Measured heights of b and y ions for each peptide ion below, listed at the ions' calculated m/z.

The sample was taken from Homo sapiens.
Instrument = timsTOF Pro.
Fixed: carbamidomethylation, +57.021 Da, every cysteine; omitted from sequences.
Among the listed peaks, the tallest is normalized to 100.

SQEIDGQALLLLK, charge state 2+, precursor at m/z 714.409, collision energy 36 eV
216.098	82	b2
260.197	49	y2
345.140	100	b3
373.281	37	y3
458.225	31	b4
486.365	80	y4
573.251	27	b5
599.449	58	y5
630.273	17	b6
670.486	80	y6
758.332	7	b7
798.545	17	y7
829.369	30	b8
855.566	43	y8
942.453	21	b9
970.593	96	y9
1055.537	22	b10
1083.677	55	y10
1168.621	19	b11
1212.720	34	y11

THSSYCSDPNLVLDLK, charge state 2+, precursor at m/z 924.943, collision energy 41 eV
239.114	100	b2
260.197	80	y2
326.146	69	b3
413.178	55	b4
488.308	59	y4
576.241	44	b5
587.376	54	y5
700.460	15	y6
736.272	45	b6
911.556	52	y8
938.331	93	b8
1026.583	13	y9
1113.615	11	y10
1149.427	97	b10
1361.579	17	b12
1436.709	28	y12
1523.741	11	y13

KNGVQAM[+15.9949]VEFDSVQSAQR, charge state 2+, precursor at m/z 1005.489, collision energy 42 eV
399.235	53	b4
461.247	81	y4
527.294	50	b5
589.305	81	y5
598.331	100	b6
688.374	42	y6
745.366	37	b7
775.406	34	y7
844.435	39	b8
890.433	16	y8
973.477	90	b9
1037.501	32	y9
1166.544	77	y10
1235.573	61	b11
1265.612	94	y11
1421.673	55	b13

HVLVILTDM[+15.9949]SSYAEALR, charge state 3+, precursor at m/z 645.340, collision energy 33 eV
237.135	33	b2
350.219	37	b3
359.240	7	y3
449.287	52	b4
488.283	67	y4
519.786	11	b9 2+
559.320	31	y5
562.371	63	b5
675.455	49	b6
722.383	100	y6
776.503	17	b7
809.415	27	y7
891.530	17	b8
896.447	51	y8
1038.565	27	b9
1158.510	22	y10

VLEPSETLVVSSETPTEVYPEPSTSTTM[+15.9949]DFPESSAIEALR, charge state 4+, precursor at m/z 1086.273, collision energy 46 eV
342.202	30	b3
359.240	100	y3
488.283	7	y4
536.785	36	y10 2+
655.330	38	b6
756.377	32	b7
759.436	34	y7
869.461	31	b8
968.530	8	b9
975.511	25	y9
1067.598	23	b10
1072.563	48	y10
1141.528	15	y21 2+
1223.060	44	y22 2+
1582.742	14	y14

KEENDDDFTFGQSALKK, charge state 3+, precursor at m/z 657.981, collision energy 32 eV
275.208	22	y2
366.224	35	y7 2+
387.187	18	b3
388.292	21	y3
423.659	29	b7 2+
439.758	41	y8 2+
459.329	28	y4
497.193	25	b8 2+
501.230	23	b4
546.361	30	y5
547.717	22	b9 2+
563.816	34	y10 2+
616.257	29	b5
649.762	22	b11 2+
674.420	59	y6
713.792	30	b12 2+
731.284	18	b6
731.441	100	y7
757.307	36	b13 2+
846.311	44	b7
857.900	30	y15 2+
878.509	59	y8
922.421	23	y16 2+
979.557	25	y9
993.380	28	b8
1094.427	33	b9
1298.517	16	b11
1426.576	33	b12
1584.645	16	b14

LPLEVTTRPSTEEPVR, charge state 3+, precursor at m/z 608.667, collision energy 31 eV
324.228	21	b3
371.240	21	y3
453.271	36	b4
455.771	28	b8 2+
586.307	33	y10 2+
636.831	19	y11 2+
686.365	49	y12 2+
730.373	27	y6
750.886	82	y13 2+
807.428	100	y14 2+
855.955	21	y15 2+
914.458	17	y8

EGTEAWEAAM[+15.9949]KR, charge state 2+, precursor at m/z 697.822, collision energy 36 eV
288.119	100	b3
417.162	31	b4
450.249	10	y3
488.199	27	b5
521.286	45	y4
592.324	64	y5
674.278	50	b6
721.366	40	y6
803.321	22	b7
907.445	35	y7
945.395	18	b9
978.483	38	y8
1107.525	42	y9

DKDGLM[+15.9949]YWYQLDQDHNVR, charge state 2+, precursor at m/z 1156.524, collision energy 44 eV
525.289	100	y4
676.297	80	b6
768.375	32	y6
883.402	68	y7
1025.440	14	b8
1124.544	54	y9
1287.608	68	y10

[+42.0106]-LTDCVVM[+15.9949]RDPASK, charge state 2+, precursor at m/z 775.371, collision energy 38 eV
234.145	58	y2
257.150	14	b2
305.182	21	y3
372.177	14	b3
402.235	100	y4
517.262	37	y5
532.207	21	b4
631.276	12	b5
673.363	15	y6
730.344	3	b6
820.398	9	y7
877.379	10	b7
919.467	22	y8
1018.535	3	y9
1148.507	34	b9
1178.566	15	y10
1293.593	11	y11
1316.597	8	b11
1394.640	7	y12
1403.629	11	b12

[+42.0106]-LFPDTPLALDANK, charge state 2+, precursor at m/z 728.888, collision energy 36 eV
261.156	15	y2
303.170	99	b2
332.193	80	y3
447.220	77	y4
560.304	47	y5
616.298	96	b5
631.341	79	y6
744.425	29	y7
841.478	100	y8
897.472	29	b8
942.525	65	y9
1057.552	29	y10
1154.605	81	y11

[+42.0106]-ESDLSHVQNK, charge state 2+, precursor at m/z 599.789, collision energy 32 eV
259.092	83	b2
261.156	8	y2
374.119	57	b3
389.214	82	y3
488.283	90	y4
574.235	47	b5
625.342	100	y5
711.294	37	b6
712.374	50	y6
810.363	41	b7
825.458	40	y7
938.421	27	b8
940.485	39	y8
1027.517	25	y9
1052.464	28	b9

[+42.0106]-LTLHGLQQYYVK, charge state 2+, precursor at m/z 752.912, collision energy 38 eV
246.181	100	y2
257.150	83	b2
409.245	29	y3
507.293	89	b4
564.314	75	b5
572.308	72	y4
677.398	12	b6
700.366	54	y5
805.457	69	b7
828.425	89	y6
933.515	16	b8
941.509	84	y7
998.531	69	y8
1096.579	58	b9
1135.589	58	y9
1248.674	63	y10
1259.642	57	b10
1349.721	67	y11
1358.710	25	b11

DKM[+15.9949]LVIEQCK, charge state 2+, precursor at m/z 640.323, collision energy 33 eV
244.129	66	b2
307.143	12	y2
391.165	77	b3
435.202	39	y3
504.249	82	b4
564.245	50	y4
603.317	50	b5
677.329	100	y5
716.401	40	b6
776.397	63	y6
845.444	56	b7
889.481	58	y7
973.502	34	b8
1036.517	59	y8
1133.533	20	b9